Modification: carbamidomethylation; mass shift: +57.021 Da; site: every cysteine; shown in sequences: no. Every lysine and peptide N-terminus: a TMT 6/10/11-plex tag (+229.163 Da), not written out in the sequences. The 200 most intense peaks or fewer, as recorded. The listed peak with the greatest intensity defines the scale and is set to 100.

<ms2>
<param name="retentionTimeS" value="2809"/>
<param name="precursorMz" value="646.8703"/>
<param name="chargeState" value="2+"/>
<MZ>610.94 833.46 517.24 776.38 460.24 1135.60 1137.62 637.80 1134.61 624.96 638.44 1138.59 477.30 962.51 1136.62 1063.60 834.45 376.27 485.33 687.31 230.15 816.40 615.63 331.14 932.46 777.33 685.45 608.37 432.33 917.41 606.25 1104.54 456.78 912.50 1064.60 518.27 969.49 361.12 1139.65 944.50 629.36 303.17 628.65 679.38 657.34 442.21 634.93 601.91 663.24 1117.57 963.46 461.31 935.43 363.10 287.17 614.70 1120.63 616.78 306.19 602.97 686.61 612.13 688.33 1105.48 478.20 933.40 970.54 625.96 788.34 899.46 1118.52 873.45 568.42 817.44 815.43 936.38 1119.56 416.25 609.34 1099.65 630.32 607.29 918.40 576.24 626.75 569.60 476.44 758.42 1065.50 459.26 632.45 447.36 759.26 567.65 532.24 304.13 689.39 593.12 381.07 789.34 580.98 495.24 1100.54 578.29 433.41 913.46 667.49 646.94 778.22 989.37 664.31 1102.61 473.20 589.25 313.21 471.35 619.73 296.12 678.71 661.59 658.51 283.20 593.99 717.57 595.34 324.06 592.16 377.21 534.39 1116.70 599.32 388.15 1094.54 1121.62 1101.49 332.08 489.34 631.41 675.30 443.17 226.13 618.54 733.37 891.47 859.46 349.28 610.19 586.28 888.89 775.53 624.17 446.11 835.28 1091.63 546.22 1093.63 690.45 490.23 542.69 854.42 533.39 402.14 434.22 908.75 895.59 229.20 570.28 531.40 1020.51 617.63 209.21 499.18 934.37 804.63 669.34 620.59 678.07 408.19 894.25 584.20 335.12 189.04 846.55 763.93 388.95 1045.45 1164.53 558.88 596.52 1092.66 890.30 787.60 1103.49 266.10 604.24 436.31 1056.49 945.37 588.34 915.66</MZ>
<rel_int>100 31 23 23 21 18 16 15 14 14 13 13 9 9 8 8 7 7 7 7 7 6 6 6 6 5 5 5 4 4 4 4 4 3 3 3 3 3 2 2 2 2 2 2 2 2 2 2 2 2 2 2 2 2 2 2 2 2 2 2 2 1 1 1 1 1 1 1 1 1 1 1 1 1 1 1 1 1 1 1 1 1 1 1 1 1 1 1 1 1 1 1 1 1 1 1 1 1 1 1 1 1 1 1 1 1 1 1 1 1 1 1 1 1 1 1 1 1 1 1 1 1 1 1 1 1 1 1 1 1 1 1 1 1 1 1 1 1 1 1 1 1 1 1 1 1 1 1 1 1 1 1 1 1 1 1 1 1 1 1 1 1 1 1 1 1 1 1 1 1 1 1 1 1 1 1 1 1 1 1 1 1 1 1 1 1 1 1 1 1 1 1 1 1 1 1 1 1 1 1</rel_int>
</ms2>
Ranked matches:
1. TEGPAMTK (prob. 99%)
Formula: C50[13C]8H99N11[15N]2O17S
Error: +3.8 ppm
Matched intensity: 34%
Protein: Periostin (Postn, Q62009)
Residues: 697-704
Neutral mass: 1291.726 Da
Interpreted peaks: 833.46 -> y6 | 517.24 -> b3 | 776.38 -> y5 | 460.24 -> b2 | 637.80 -> p-H2O 2+ | 477.30 -> y2 | 962.51 -> y7 | 834.45 -> y6 13C | 376.27 -> y1 | 777.33 -> y5 13C | 685.45 -> b5 | 608.37 -> y3 | 432.33 -> a2 | 917.41 -> b7 | 518.27 -> b3 13C | 944.50 -> y7-H2O | 303.17 -> a1 | 679.38 -> y4 | 657.34 -> a5 | 442.21 -> b2-H2O | 963.46 -> y7 13C | 461.31 -> b2 13C | 686.61 -> b5 13C | 478.20 -> y2 13C | 609.34 -> y3 13C | 918.40 -> b7 13C | 377.21 -> y1 13C | 443.17 -> b2-H2O 13C | 945.37 -> y7-H2O 13C

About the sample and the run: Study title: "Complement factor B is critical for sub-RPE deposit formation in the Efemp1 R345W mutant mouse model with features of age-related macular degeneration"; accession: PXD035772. Sample origin: Mus musculus. Cleavage enzyme: trypsin. Peptides were fragmented with CID and the spectra were recorded on Orbitrap Fusion Lumos. MS2 resolution: low (0.5 m/z tolerance).